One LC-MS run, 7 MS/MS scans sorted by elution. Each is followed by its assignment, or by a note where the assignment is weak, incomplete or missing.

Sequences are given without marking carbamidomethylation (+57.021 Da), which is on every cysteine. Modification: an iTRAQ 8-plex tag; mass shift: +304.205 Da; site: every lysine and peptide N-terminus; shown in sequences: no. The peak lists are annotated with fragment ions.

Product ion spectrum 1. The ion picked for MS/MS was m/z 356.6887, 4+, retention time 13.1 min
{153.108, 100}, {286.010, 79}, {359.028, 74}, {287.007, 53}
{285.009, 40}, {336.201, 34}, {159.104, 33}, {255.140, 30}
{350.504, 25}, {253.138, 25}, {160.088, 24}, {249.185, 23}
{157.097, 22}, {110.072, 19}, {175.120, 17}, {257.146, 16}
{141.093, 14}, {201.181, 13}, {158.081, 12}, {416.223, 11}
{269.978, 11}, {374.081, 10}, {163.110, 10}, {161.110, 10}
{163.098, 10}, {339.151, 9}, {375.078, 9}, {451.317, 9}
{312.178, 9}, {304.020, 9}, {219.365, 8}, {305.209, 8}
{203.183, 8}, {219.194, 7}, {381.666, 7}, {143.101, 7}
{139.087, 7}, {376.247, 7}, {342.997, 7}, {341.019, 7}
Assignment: no peptide assigned

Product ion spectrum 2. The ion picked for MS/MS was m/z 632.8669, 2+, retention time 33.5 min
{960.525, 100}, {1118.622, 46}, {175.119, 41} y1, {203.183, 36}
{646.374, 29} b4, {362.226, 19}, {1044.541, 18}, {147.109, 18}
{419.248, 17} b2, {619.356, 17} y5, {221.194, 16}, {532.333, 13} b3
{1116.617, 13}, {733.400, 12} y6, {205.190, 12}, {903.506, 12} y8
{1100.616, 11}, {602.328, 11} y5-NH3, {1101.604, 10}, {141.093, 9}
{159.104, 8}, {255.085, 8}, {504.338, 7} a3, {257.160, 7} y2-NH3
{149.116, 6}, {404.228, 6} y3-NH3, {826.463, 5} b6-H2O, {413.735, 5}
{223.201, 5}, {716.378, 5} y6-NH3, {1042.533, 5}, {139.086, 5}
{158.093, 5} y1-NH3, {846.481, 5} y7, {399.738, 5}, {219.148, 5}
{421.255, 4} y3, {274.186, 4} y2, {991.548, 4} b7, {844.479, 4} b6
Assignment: GGINPTFVR
Match confidence: 99%
Alternative assignments: none in contention

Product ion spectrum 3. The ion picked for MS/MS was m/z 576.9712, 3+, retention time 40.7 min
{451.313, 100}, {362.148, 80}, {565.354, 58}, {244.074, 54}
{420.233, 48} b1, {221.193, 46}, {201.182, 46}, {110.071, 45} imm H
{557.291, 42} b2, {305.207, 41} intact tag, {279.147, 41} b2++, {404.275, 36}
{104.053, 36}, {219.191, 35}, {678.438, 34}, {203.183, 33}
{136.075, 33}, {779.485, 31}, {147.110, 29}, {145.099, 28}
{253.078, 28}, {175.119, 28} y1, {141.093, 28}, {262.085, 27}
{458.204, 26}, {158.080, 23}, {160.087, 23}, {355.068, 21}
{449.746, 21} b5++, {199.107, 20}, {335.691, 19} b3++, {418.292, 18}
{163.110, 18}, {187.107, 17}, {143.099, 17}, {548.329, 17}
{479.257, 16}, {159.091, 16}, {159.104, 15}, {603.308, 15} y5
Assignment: DHLLDLDVEAER
Match confidence: 99%
Alternative assignments: none in contention

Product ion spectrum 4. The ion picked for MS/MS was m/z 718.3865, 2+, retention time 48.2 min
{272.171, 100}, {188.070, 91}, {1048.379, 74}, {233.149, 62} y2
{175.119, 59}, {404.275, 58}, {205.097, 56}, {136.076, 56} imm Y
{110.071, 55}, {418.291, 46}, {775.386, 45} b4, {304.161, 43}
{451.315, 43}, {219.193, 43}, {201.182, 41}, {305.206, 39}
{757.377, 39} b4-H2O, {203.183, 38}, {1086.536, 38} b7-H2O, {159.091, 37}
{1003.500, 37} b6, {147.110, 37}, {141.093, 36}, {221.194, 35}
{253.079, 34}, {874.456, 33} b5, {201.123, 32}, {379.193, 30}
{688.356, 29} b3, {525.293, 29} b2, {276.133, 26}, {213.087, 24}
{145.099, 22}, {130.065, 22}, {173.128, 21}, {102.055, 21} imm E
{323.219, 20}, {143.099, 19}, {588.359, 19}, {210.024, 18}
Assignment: GYYSVETVTL
Match confidence: 99%
Alternative assignments: none in contention

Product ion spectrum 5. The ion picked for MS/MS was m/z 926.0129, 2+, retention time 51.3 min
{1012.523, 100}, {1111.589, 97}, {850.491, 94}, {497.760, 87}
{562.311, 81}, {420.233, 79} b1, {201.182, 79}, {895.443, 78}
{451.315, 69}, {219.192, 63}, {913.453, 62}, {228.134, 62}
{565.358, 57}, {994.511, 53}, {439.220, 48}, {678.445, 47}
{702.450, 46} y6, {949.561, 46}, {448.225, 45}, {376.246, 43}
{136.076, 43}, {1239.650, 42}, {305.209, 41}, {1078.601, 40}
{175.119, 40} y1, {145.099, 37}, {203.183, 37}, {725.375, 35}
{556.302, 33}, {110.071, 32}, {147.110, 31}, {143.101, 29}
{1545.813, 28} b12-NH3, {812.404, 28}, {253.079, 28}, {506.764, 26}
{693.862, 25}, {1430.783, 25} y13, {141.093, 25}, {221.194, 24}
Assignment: DGLSQDIDISTLIR via the M+1 peak
Match confidence: 60%
Alternative assignments: none in contention

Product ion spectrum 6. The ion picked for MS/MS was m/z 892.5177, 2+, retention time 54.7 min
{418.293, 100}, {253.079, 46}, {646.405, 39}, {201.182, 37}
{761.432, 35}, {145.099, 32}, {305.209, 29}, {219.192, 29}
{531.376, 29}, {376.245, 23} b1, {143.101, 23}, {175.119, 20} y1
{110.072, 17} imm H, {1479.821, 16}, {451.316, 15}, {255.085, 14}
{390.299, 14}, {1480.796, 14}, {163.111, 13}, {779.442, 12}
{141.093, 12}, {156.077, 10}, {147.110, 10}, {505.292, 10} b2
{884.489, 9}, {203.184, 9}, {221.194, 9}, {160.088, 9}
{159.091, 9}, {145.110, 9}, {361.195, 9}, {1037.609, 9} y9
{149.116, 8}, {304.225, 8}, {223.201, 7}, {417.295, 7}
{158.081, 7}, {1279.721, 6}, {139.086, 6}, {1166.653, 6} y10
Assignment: AELEHILLSLGER
Match confidence: 90%
Alternative assignments: none in contention

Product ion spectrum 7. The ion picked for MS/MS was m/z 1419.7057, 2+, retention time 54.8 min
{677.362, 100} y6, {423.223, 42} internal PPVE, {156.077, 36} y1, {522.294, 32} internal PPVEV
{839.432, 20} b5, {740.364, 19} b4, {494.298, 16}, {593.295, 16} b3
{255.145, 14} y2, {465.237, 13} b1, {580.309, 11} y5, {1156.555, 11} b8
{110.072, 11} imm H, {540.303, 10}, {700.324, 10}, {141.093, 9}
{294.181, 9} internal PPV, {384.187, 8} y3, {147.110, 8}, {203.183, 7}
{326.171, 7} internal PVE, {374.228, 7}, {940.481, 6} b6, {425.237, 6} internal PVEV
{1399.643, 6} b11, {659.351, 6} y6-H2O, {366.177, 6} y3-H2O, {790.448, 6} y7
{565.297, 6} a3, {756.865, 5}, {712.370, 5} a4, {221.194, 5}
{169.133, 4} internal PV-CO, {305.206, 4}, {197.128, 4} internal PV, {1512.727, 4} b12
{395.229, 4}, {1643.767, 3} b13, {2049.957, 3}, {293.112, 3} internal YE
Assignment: CGAFVTTDGGELMLYELPPVEVH
Match confidence: 99%
Alternative assignments: none in contention

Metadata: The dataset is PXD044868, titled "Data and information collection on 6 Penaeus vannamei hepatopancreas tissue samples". Taxon: Penaeus vannamei. The sample: material: hepatopancreas; treatment: white spot syndrome virus infection; time: 12 h post infection. Digestion was done with trypsin. The data come from Q Exactive HF.